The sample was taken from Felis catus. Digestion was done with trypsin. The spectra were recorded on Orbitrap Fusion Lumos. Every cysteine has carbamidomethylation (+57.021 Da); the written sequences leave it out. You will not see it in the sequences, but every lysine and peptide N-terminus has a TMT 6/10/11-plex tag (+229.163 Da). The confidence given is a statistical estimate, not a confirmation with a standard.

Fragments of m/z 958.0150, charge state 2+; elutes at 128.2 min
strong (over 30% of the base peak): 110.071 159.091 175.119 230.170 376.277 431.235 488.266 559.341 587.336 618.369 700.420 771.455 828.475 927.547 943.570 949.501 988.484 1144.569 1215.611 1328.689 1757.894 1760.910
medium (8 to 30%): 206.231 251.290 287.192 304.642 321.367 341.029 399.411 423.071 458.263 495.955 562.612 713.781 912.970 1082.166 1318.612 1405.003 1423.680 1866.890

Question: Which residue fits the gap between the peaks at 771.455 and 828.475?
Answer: The distance between the peaks is 57.020, which fits the residue mass of glycine (G), 57.021.

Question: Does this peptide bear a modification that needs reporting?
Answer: Modifications to report: none.

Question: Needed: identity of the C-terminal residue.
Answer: Arginine (R).

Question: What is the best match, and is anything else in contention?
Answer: GSNVIAGVWLEEAGQR [99%]

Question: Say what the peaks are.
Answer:
230.170	tag ion
587.336	b4
559.341	a4
927.547	b8
700.420	b5
1215.611	y11
828.475	b7
1328.689	y12
949.501	p-NH3^2
1144.569	y10
431.235	y4
488.266	b3
159.091	immonium W
175.119	y1
771.455	b6
988.484	y8
287.192	b1